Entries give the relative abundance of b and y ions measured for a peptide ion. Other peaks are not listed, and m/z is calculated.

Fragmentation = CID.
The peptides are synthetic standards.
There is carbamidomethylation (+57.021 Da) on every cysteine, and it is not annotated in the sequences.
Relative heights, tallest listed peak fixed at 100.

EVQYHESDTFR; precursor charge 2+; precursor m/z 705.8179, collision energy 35
229.118	1	b2
322.187	3	y2
329.153	1	b5²⁺
357.177	11	b3
393.674	1	b6²⁺
423.235	57	y3
437.190	5	b7²⁺
446.201	22	y7²⁺
520.240	8	b4
527.733	23	y8²⁺
538.262	15	y4
545.228	1	b9²⁺
591.762	33	y9²⁺
625.294	58	y5
641.297	38	y10²⁺
657.299	21	b5
754.337	74	y6
786.342	19	b6
873.374	8	b7
891.396	100	y7
988.401	38	b8
1054.459	62	y8
1089.448	1	b9
1182.517	13	y9
1236.517	5	b10
1281.586	1	y10

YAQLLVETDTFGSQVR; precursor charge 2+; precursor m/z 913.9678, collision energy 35
274.187	2	y2
363.166	7	b3
402.246	7	y3
455.225	1	y8²⁺
476.250	8	b4
489.278	22	y4
546.299	45	y5
570.270	1	y10²⁺
589.334	25	b5
619.804	1	y11²⁺
676.346	1	y12²⁺
688.403	36	b6
693.368	24	y6
732.888	1	y13²⁺
794.416	36	y7
796.918	8	y14²⁺
817.445	22	b7
832.436	1	y15²⁺
909.442	1	y8
918.493	3	b8
1010.490	48	y9
1033.520	14	b9
1134.568	18	b10
1139.533	100	y10
1238.601	76	y11
1281.636	18	b11
1338.658	21	b12
1351.685	20	y12
1425.690	8	b13
1464.769	9	y13
1553.748	8	b14
1592.828	1	y14
1652.817	14	b15

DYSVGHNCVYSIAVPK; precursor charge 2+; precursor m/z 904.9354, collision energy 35
279.098	1	b2
343.234	6	y3
366.130	2	b3
414.271	7	y4
465.198	1	b4
467.180	1	b8²⁺
516.714	1	b9²⁺
522.219	1	b5
527.355	3	y5
575.800	2	y10²⁺
598.245	3	b10²⁺
614.387	10	y6
641.761	5	b11²⁺
644.329	15	y11²⁺
659.278	11	b6
722.374	15	y13²⁺
733.822	6	b13²⁺
773.321	11	b7
777.451	14	y7
783.356	3	b14²⁺
831.883	2	b15²⁺
847.422	59	y15²⁺
876.519	4	y8
933.352	3	b8
1032.420	11	b9
1036.550	10	y9
1150.593	20	y10
1195.484	12	b10
1282.516	4	b11
1287.651	8	y11
1344.673	18	y12
1395.600	7	b12
1443.741	1	y13
1466.637	15	b13
1530.773	1	y14
1565.705	100	b14
1662.758	1	b15

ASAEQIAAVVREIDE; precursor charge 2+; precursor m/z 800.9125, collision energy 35
263.087	10	y2
359.156	3	b4
376.171	3	y3
430.230	1	y7²⁺
487.215	7	b5
501.267	1	y9²⁺
505.214	6	y4
548.809	12	b11²⁺
600.299	24	b6
613.330	67	b12²⁺
621.838	1	y11²⁺
661.315	100	y5
669.872	49	b13²⁺
671.336	23	b7
686.359	2	y12²⁺
721.878	2	y13²⁺
727.386	87	b14²⁺
742.373	29	b8
760.384	74	y6
765.394	1	y14²⁺
841.441	53	b9
859.452	42	y7
930.489	43	y8
940.510	57	b10
1001.526	62	y9
1096.611	31	b11
1114.610	15	y10
1225.654	36	b12
1242.669	7	y11
1338.738	37	b13
1371.711	1	y12
1442.749	1	y13
1453.765	1	b14

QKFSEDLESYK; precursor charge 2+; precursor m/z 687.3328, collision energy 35
257.161	3	b2
310.176	4	y2
320.171	1	y5²⁺
368.169	2	b6²⁺
397.208	24	y3
404.229	13	b3
424.711	1	b7²⁺
442.206	1	y7²⁺
491.261	2	b4
526.251	13	y4
559.256	6	y9²⁺
614.280	13	b10²⁺
620.304	6	b5
623.304	16	y10²⁺
639.335	45	y5
735.331	10	b6
754.362	33	y6
848.415	1	b7
883.404	17	y7
970.436	44	y8
977.457	9	b8
1064.490	2	b9
1117.505	100	y9
1227.553	9	b10
1245.600	3	y10